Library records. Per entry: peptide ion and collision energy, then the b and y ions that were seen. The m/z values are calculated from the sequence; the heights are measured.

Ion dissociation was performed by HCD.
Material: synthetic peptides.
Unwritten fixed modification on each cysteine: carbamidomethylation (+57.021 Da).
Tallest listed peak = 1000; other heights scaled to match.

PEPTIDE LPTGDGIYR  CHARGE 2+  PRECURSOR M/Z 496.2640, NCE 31
175.12 <70> (y1+), 211.14 <100> (b2+), 312.19 <20> (b3+),
338.18 <40> (y2+), 391.20 <20> (y7++), 439.72 <930> (y8++),
451.27 <20> (y3+), 484.24 <20> (b5+), 508.29 <340> (y4+),
623.31 <110> (y5+), 680.34 <620> (y6+), 781.38 <1000> (y7+),
878.44 <280> (y8+)

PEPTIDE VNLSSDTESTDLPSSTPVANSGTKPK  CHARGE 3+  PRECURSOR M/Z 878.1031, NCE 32
214.12 <1000> (b2+), 244.17 <160> (y2+), 327.20 <200> (b3+),
372.26 <50> (y3+), 414.23 <40> (b4+), 499.79 <200> (y10++),
530.33 <40> (y5+), 550.31 <40> (y11++), 617.36 <80> (y6+),
637.34 <50> (y13++), 685.87 <320> (y14++), 717.34 <30> (b7+),
731.40 <100> (y7+), 742.41 <110> (y15++), 799.92 <30> (y16++),
802.44 <160> (y8+), 846.38 <40> (b8+), 893.96 <80> (y18++),
901.51 <30> (y9+), 933.42 <30> (b9+), 958.48 <50> (y19++),
998.56 <710> (y10+), 1009.01 <90> (y20++), 1066.52 <70> (y21++),
1099.61 <90> (y11+), 1110.04 <90> (y22++), 1149.49 <80> (b11+),
1153.55 <130> (y23++), 1186.64 <90> (y12+), 1210.10 <40> (y24++),
1262.57 <50> (b12+), 1273.67 <100> (y13+), 1370.73 <810> (y14+),
1483.81 <80> (y15+), 1598.84 <30> (y16+)

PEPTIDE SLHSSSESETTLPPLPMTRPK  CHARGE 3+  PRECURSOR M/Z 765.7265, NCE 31
147.11 <40> (y1+), 201.12 <50> (b2+), 338.18 <40> (b3+),
365.21 <90> (y6++), 425.21 <30> (b4+), 470.28 <60> (y8++),
472.70 <50> (b9++), 518.80 <1000> (y9++), 728.32 <60> (b7+),
729.41 <340> (y6+), 815.35 <50> (b8+), 842.49 <40> (y7+),
939.54 <360> (y8+), 944.40 <120> (b9+), 1036.60 <920> (y9+),
1045.44 <60> (b10+), 1146.49 <60> (b11+), 1259.57 <80> (b12+)

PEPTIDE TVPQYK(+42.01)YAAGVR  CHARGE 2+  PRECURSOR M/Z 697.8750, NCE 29
175.12 <10> (y1+), 201.12 <30> (b2+), 331.21 <20> (y3+),
402.25 <20> (y4+), 473.28 <30> (y5+), 485.26 <10> (y8++),
549.29 <20> (y9++), 589.30 <40> (b5+), 597.82 <1000> (y10++),
636.35 <70> (y6+), 806.45 <50> (y7+), 969.52 <190> (y8+),
1097.57 <30> (y9+), 1194.63 <150> (y10+)

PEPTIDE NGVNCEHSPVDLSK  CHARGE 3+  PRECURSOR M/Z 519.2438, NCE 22
147.11 <10> (y1+), 172.07 <110> (b2+), 234.14 <10> (y2+),
271.14 <150> (b3+), 329.69 <10> (y6++), 347.23 <30> (y3+),
441.74 <20> (y8++), 449.68 <10> (b8++), 462.26 <20> (y4+),
506.26 <40> (y9++), 586.27 <120> (y10++), 605.25 <20> (b11++),
643.30 <1000> (y11++), 658.38 <40> (y6+), 692.83 <270> (y12++),
721.34 <320> (y13++), 745.41 <20> (y7+)

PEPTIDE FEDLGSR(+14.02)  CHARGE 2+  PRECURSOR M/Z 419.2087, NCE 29
189.13 <70> (y1+), 276.17 <20> (y2+), 277.12 <180> (b2+),
333.19 <270> (y3+), 392.15 <140> (b3+), 446.27 <390> (y4+),
561.30 <1000> (y5+), 690.34 <370> (y6+)

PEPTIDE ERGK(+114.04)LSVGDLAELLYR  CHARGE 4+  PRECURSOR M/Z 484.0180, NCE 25
175.12 <80> (y1+), 226.14 <90> (y3++), 282.68 <130> (y4++),
338.18 <690> (y2+), 347.20 <20> (y5++), 349.70 <30> (b5++),
352.85 <20> (b9+++), 382.72 <10> (y6++), 393.22 <10> (b6++),
414.23 <10> (b11+++), 442.75 <40> (b7++), 451.27 <1000> (y3+),
457.24 <20> (b12+++), 471.26 <10> (b8++), 528.78 <440> (b9++),
564.35 <650> (y4+), 585.31 <660> (b4+), 618.34 <10> (y11++),
620.84 <530> (b11++), 685.36 <720> (b12++), 693.39 <550> (y5+),
698.39 <70> (b5+), 741.90 <160> (b13++), 764.43 <100> (y6+),
785.43 <40> (b6+), 884.49 <50> (b7+), 941.52 <20> (b8+),
1049.56 <20> (y9+), 1056.54 <50> (b9+), 1169.63 <10> (b10+)

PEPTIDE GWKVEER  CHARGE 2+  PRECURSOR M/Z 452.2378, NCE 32
175.12 <920> (y1+), 244.11 <190> (b2+), 304.16 <160> (y2+),
330.69 <290> (y5++), 423.73 <50> (y6++), 433.20 <310> (y3+),
471.27 <60> (b4+), 532.27 <1000> (y4+), 660.37 <740> (y5+)

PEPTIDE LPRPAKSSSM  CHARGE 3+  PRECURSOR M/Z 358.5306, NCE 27
150.06 <50> (y1+), 237.09 <40> (y2+), 432.22 <30> (y8++),
480.75 <1000> (y9++), 707.34 <40> (y7+)

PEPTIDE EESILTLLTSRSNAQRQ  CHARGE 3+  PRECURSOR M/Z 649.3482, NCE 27
259.09 <110> (b2+), 346.12 <60> (b3+), 430.23 <10> (y7++),
459.21 <30> (b4+), 473.74 <50> (y8++), 524.27 <200> (y9++),
572.29 <20> (b5+), 580.81 <310> (y10++), 637.35 <430> (y11++),
687.88 <1000> (y12++), 703.35 <10> (y6+), 744.42 <990> (y13++),
800.96 <120> (y14++), 844.48 <400> (y15++), 909.00 <20> (y16++)

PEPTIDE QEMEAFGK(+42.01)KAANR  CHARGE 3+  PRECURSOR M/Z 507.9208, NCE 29
175.12 <80> (y1+), 258.11 <80> (b2+), 280.17 <80> (y5++),
289.16 <40> (y2+), 360.20 <110> (y3+), 365.22 <80> (y6++),
389.15 <10> (b3+), 393.73 <350> (y7++), 431.24 <350> (y4+),
467.27 <560> (y8++), 502.79 <1000> (y9++), 559.33 <260> (y5+),
567.31 <800> (y10++), 632.83 <740> (y11++), 697.35 <110> (y12++),
729.44 <40> (y6+), 786.46 <160> (y7+), 933.53 <40> (y8+),
1004.56 <40> (y9+)

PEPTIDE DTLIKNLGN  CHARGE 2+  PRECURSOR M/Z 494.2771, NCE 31
133.06 <530> (y1+), 190.08 <190> (y2+), 217.08 <530> (b2+),
303.17 <40> (y3+), 330.17 <240> (b3+), 386.24 <100> (y7++),
417.21 <100> (y4+), 443.25 <80> (b4+), 545.30 <930> (y5+),
658.39 <1000> (y6+), 685.39 <100> (b6+), 771.47 <480> (y7+),
798.47 <70> (b7+), 855.49 <60> (b8+)

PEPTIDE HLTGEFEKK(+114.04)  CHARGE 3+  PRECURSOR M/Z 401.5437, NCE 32
131.08 <20> (y1++), 251.15 <1000> (b2+), 261.16 <80> (y1+),
269.63 <30> (b5++), 352.20 <150> (b3+), 389.25 <50> (y2+),
409.22 <490> (b4+), 471.74 <40> (b8++), 476.74 <100> (y7++),
538.26 <600> (b5+), 665.36 <40> (y4+), 685.33 <160> (b6+),
794.40 <70> (y5+), 814.37 <140> (b7+), 942.47 <40> (b8+)

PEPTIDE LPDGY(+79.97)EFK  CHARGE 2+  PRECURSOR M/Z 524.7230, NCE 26
147.11 <20> (y1+), 211.14 <30> (b2+), 294.18 <40> (y2+),
326.17 <10> (b3+), 419.65 <10> (y6++), 468.18 <1000> (y7++),
723.27 <60> (y5+), 755.26 <20> (b6+), 838.30 <160> (y6+),
902.33 <10> (b7+), 935.35 <150> (y7+)